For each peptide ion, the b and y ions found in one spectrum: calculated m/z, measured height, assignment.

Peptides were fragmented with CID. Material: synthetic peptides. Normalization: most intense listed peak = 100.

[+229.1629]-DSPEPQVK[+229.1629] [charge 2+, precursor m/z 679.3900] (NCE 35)
345.197 51 b1
376.276 43 y1
432.229 38 b2
475.344 23 y2
507.295 5 y7 2+
529.282 4 b3
603.403 4 y3
658.325 84 b4
700.456 100 y4
755.377 2 b5
829.498 4 y5
883.436 17 b6
926.551 59 y6
982.504 21 b7
1013.583 43 y7

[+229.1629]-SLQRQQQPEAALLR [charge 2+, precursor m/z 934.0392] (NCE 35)
288.203 2 y2
317.202 8 b1
385.232 2 y7 2+
401.287 3 y3
430.286 11 b2
472.324 5 y4
543.361 74 y5
549.815 13 b7 2+
558.345 12 b3
577.320 5 y10 2+
598.341 3 b8 2+
655.370 6 y11 2+
662.862 40 b9 2+
672.404 29 y6
698.381 54 b10 2+
714.446 19 b4
719.400 16 y12 2+
733.899 84 b11 2+
769.457 49 y7
775.942 12 y13 2+
790.441 100 b12 2+
842.505 13 b5
846.983 84 b13 2+
897.515 15 y8
970.563 21 b6
1025.574 14 y9
1098.622 39 b7
1153.632 36 y10
1195.674 2 b8
1309.734 3 y11
1324.717 69 b9
1395.754 9 b10
1466.791 6 b11
1579.875 10 b12
1692.959 49 b13

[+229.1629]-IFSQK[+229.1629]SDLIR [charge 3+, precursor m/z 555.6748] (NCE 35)
175.119 6 y1
343.254 4 b1
401.287 34 y3
480.806 1 y6 2+
490.323 3 b2
531.839 6 b5 2+
575.355 2 b6 2+
588.351 2 y8 2+
603.346 1 y5
632.869 100 b7 2+
661.885 9 y9 2+
689.411 34 b8 2+
745.953 29 b9 2+

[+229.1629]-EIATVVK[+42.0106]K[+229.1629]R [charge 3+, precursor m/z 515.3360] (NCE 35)
175.119 12 y1
266.692 1 y2 2+
351.745 2 y3 2+
359.213 14 b1
401.279 4 y4 2+
450.813 5 y5 2+
472.297 19 b2
501.337 86 y6 2+
506.816 9 b7 2+
532.377 1 y2
536.856 12 y7 2+
543.334 11 b3
593.398 39 y8 2+
644.382 18 b4
685.445 100 b8 2+
702.482 3 y3
743.450 16 b5
801.551 2 y4
842.518 9 b6
900.619 2 y5
1012.624 4 b7

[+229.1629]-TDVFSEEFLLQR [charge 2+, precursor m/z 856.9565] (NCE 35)
303.178 5 y2
331.218 13 b1
416.262 11 y3
446.245 100 b2
511.269 3 y8 2+
529.346 13 y4
545.313 29 b3
584.803 21 y9 2+
634.338 9 y10 2+
676.414 58 y5
692.382 51 b4
779.414 26 b5
805.457 45 y6
908.456 29 b6
934.499 12 y7
1021.531 46 y8
1037.499 62 b7
1168.600 58 y9
1184.567 46 b8
1267.668 97 y10
1297.651 39 b9
1382.695 32 y11
1410.735 20 b10
1538.794 18 b11

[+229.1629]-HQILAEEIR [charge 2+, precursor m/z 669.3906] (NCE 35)
288.203 67 y2
361.232 7 b4 2+
365.708 2 y6 2+
367.229 26 b1
396.750 6 b5 2+
417.246 19 y3
461.271 11 b6 2+
495.288 31 b2
525.793 23 b7 2+
546.288 4 y4
582.335 4 b8 2+
608.372 34 b3
617.325 16 y5
721.456 34 b4
730.409 24 y6
792.493 22 b5
843.493 29 y7
921.536 42 b6
971.552 48 y8
1050.578 100 b7
1163.662 19 b8

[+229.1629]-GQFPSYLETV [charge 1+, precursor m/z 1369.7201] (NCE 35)
415.250 9 b2
562.319 39 b3
659.371 3 b4
746.403 16 b5
808.409 8 y7
909.467 49 b6
955.477 8 y8
1022.551 60 b7
1151.593 100 b8
1252.641 50 b9

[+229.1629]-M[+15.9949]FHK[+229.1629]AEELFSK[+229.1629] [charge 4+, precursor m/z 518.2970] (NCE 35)
232.158 2 y2 2+
305.692 5 y3 2+
331.170 2 b3 2+
340.202 3 b4 3+
363.881 4 b5 3+
376.276 12 y1
377.206 2 b1
406.895 14 b6 3+
449.909 53 b7 3+
463.308 38 y2
487.604 100 b8 3+
509.799 4 b4 2+
536.627 37 b9 3+
545.318 1 b5 2+
565.637 12 b10 3+
610.376 26 y3
674.360 13 b7 2+
705.424 2 y8 2+
723.460 3 y4
730.902 23 b8 2+
804.436 3 b9 2+
852.503 1 y5

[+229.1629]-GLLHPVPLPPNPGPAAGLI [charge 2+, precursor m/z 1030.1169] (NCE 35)
373.245 2 y4
400.276 7 b2
513.360 15 b3
541.334 12 y6
598.356 7 y7
650.419 34 b4
682.916 5 b11 2+
695.409 65 y8
731.443 2 b12 2+
747.471 4 b5
759.953 15 b13 2+
773.941 1 y16 2+
808.480 4 b14 2+
809.452 10 y9
843.998 34 b15 2+
846.540 59 b6
879.517 74 b16 2+
906.504 7 y10
908.028 70 b17 2+
943.593 5 b7
964.570 95 b18 2+
1003.557 100 y11
1056.677 82 b8
1153.729 4 b9
1213.694 26 y13
1364.825 98 b11
1409.815 11 y15
1518.899 14 b13
1546.874 3 y16

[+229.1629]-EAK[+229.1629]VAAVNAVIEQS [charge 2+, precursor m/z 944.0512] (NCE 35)
359.213 2 b1
430.250 1 b2
564.363 10 b7 2+
621.385 26 b8 2+
656.903 69 b9 2+
706.437 100 b10 2+
760.384 1 y7
764.948 7 y13 2+
787.508 4 b3
859.452 1 y8
886.576 5 b4
957.613 4 b5
1028.651 5 b6
1127.719 7 b7
1241.762 2 b8
1312.799 2 b9
1411.867 4 b10
1524.951 1 b11

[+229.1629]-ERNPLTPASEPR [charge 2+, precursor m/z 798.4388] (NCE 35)
272.172 53 y2
359.213 4 b1
470.774 2 b6 2+
488.246 2 y4
515.314 10 b2
554.819 2 b8 2+
598.335 4 b9 2+
619.336 38 y11 2+
629.357 18 b3
656.336 12 y6
711.383 2 b11 2+
726.410 1 b4
757.384 6 y7
839.494 4 b5
870.468 2 y8
940.541 9 b6
967.521 33 y9
1037.594 2 b7
1081.564 16 y10
1108.631 3 b8
1195.663 5 b9
1237.665 1 y11
1324.706 100 b10
1421.759 7 b11

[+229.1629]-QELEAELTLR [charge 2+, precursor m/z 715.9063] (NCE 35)
288.203 5 y2
358.229 30 b1
389.251 5 y3
416.232 3 y7 2+
487.271 56 b2
502.335 67 y4
537.295 1 y9 2+
600.355 31 b3
631.377 8 y5
729.398 61 b4
800.435 36 b5
831.457 22 y7
929.478 100 b6
944.541 48 y8
1042.562 26 b7
1073.584 35 y9
1143.609 19 b8
1256.694 9 b9

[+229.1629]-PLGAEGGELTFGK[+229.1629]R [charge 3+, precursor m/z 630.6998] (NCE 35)
266.692 1 y2 2+
295.203 1 y3 2+
368.737 6 y4 2+
419.261 6 y5 2+
440.307 19 b2
475.803 100 y6 2+
497.328 10 b3
532.377 1 y2
540.324 5 y7 2+
568.366 21 b4
589.398 9 y3
597.346 50 y9 2+
661.867 8 y10 2+
697.408 44 b5
725.896 66 y12 2+
736.467 9 y4
754.430 6 b6
782.438 22 y13 2+
811.451 9 b7
837.514 6 y5
858.490 36 b13 2+
940.494 54 b8
950.598 2 y6
1053.578 6 b9
1136.662 4 y8
1154.625 1 b10
1193.684 5 y9

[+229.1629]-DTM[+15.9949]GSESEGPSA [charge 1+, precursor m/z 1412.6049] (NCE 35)
446.245 8 b2
593.280 7 b3
650.302 3 b4
737.334 8 b5
820.332 5 y9
866.376 37 b6
953.408 22 b7
1068.415 8 y11
1082.451 100 b8
1139.472 48 b9
1236.525 3 b10
1323.557 22 b11